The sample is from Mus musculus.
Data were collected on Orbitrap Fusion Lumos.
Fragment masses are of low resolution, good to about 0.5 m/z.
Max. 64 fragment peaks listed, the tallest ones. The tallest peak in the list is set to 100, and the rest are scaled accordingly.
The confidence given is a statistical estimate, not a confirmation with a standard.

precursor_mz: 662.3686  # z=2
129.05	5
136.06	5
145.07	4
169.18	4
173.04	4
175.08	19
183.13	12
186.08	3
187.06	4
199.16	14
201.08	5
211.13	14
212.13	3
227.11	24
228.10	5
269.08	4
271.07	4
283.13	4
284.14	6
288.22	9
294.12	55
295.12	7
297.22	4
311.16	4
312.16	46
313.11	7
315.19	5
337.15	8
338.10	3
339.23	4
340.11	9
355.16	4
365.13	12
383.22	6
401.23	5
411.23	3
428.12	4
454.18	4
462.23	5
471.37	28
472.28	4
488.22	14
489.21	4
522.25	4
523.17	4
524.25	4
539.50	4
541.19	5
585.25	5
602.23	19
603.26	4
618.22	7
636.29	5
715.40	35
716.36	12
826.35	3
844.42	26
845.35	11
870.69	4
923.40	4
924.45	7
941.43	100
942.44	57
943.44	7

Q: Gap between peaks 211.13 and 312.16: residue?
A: The spacing comes out at 101.03. That corresponds to threonine (T), residue mass 101.05.

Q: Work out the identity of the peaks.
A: y1 at 175.08; a2 at 183.13; b2 at 211.13; y2-17 at 271.07; a3 at 284.14; y2 at 288.22; b3-18 at 294.12; b3 at 312.16; a4 at 355.16; b4-18 at 365.13; y3 at 401.23; b5-18 at 462.23; y8^2 or y4-17 at 471.37; y4 at 488.22; y4 13C at 489.21; y5-17 at 585.25; y5 at 602.23; y5 13C at 603.26; y6 at 715.40; y6 13C at 716.36; y7-18 at 826.35; y7 at 844.42; y7 13C at 845.35; y8-17 at 924.45; y8 at 941.43; y8 13C at 942.44

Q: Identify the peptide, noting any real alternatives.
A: [-17.0265]-QVTAPELNSIIR - 0.99

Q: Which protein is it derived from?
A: TLE family member 5 (Tle5, P63002), residues 113 to 124.

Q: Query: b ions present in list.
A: b2 and b3.

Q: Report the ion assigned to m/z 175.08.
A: The peak at m/z 175.08 belongs to y1, i.e. the last residue (R), charge 1+.